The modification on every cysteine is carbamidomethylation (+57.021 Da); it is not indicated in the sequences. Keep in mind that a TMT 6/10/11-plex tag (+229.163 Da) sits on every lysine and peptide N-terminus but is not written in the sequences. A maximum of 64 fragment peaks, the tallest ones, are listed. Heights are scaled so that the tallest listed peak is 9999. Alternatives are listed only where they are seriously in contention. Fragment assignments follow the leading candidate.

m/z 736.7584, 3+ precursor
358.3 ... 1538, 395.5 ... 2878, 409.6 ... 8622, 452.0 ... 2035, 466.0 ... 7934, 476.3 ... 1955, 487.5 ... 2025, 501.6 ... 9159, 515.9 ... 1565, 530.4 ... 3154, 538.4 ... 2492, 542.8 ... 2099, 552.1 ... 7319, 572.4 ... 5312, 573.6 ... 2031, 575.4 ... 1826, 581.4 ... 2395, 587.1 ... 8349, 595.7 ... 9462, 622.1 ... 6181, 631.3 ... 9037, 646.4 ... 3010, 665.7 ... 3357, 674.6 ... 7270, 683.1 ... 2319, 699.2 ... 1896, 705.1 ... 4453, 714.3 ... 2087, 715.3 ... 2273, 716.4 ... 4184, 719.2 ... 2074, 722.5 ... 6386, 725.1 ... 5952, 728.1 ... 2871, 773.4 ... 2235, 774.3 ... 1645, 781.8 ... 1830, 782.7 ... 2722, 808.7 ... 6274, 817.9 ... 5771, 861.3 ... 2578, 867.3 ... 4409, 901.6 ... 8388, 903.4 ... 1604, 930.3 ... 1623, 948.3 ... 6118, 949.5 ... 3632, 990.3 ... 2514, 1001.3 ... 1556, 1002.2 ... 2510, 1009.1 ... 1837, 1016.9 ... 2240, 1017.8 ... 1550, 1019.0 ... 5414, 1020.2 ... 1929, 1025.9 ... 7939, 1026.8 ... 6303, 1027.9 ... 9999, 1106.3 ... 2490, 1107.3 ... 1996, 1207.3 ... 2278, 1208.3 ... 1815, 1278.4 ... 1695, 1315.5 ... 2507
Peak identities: y4 (476.3) | y5 +V (575.4) | y6 +A (646.4) | y8 +QS (861.3) | y9 +S (948.3) | b3²⁺ +TKE (409.6) | b6²⁺ +LAT (552.1) | b9²⁺ +SAS (674.6) | b11²⁺ +QS (781.8) | b12²⁺ +A (817.9) | b13²⁺ +V (867.3)
Possible peptides:
* TKELATSASQSAVSTLR (almost certain, 99%)
Modifications: only the fixed ones; Intensity explained: 20%; Bonds covered: 7 of 16; Protein: Laminin subunit alpha-1 (LAMA1, P25391); Precursor neutral mass: 2207.253 Da

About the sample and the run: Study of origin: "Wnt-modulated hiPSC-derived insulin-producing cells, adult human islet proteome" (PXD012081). Sample origin: Homo sapiens. Experimental condition: run type: fraction series; material: hiPSC-derived pancreatic endocrine cells and adult pancreatic islets (mixed in TMT pool); extract: basic pH reversed-phase peptide fraction. The peptides result from digestion with trypsin. Instrument: Orbitrap Fusion (fragmentation by CID). The fragment scans are low resolution (about ±0.5 m/z).